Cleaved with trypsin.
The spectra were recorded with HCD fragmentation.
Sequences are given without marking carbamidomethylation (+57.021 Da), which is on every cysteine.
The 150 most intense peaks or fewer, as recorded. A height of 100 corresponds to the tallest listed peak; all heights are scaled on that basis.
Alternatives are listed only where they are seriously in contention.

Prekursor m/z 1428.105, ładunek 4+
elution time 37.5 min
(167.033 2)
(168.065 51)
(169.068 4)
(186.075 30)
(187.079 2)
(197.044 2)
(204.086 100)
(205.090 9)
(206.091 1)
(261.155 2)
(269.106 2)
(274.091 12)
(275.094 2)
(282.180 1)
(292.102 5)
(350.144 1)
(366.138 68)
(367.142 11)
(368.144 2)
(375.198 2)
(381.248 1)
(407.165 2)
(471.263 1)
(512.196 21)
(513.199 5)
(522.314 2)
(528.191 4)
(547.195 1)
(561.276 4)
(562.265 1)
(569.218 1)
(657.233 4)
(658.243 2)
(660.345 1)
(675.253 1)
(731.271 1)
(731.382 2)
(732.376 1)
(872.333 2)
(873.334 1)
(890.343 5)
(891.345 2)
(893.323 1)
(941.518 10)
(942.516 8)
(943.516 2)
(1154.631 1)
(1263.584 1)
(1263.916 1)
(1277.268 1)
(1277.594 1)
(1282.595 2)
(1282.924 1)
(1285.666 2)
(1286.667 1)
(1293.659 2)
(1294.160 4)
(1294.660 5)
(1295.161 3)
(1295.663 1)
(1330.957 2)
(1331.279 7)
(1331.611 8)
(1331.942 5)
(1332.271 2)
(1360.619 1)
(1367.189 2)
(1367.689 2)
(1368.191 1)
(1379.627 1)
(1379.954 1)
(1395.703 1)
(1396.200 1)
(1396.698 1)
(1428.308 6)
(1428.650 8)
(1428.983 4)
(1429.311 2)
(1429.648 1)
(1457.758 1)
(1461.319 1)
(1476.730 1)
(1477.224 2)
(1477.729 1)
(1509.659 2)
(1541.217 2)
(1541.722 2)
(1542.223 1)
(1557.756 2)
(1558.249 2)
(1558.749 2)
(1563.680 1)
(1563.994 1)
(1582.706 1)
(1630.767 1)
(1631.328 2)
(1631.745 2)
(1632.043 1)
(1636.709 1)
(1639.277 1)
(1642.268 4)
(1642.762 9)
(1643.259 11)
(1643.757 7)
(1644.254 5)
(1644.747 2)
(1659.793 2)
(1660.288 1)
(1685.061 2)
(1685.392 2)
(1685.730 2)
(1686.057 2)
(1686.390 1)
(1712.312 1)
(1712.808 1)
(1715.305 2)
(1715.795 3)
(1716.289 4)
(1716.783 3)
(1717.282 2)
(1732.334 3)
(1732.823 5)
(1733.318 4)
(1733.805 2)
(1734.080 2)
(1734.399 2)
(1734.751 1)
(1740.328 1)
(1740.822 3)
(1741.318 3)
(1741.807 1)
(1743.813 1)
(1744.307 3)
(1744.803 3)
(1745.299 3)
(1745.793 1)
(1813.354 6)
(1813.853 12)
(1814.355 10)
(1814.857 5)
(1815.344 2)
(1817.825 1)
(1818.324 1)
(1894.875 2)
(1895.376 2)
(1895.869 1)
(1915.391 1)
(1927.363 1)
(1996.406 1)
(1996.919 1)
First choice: MHYDQSQPPYYN[Glycan:HexNAc6Hex6Fuc1NeuAc1]VTAMNVPIAVWNGGK as its M+1 isotope (confidence 90%)
PTMs: an N-glycan of composition HexNAc6Hex6Fuc1NeuAc1 on N12; Calculated mass: 5707.3786 Da; Backbone bonds with an ion: 13 of 26; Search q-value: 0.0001; Precursor neutral mass: 5708.391 Da (M+1 peak)
Annotated peaks:
168.065,ox HexNAc-2H2O
169.068,ox HexNAc-2H2O isotope
186.075,ox HexNAc-H2O
187.079,ox HexNAc-H2O isotope
204.086,ox HexNAc
205.090,ox HexNAc isotope
206.091,ox HexNAc 2nd isotope
261.155,y3
269.106,b2
274.091,ox NeuAc-H2O
275.094,ox NeuAc-H2O isotope
282.180,internal PIA
292.102,ox NeuAc
366.138,ox HexHexNAc
367.142,ox HexHexNAc isotope
368.144,ox HexHexNAc 2nd isotope
375.198,y4
381.248,internal VPIA
471.263,y9++
512.196,ox HexHexNAcFuc
513.199,ox HexHexNAcFuc isotope
528.191,ox Hex2HexNAc
547.195,b4
561.276,y5
657.233,ox HexHexNAcNeuAc
658.243,ox HexHexNAcNeuAc isotope
660.345,y6
675.253,b5
731.382,y7
872.333,b7-H2O
873.334,b7-H2O isotope
890.343,b7
891.345,b7 isotope
941.518,y9
942.516,y9 isotope
943.516,y9 2nd isotope
1154.631,y11
1285.666,y12
1286.667,y12 isotope
1457.758,y14
1642.268,Y1++
1642.762,Y1++ isotope
1643.259,Y1++ 2nd isotope
1643.757,Y1++ 3rd isotope
1743.813,Y2++
1744.307,Y2++ isotope
1744.803,Y2++ 2nd isotope
1745.299,Y2++ 3rd isotope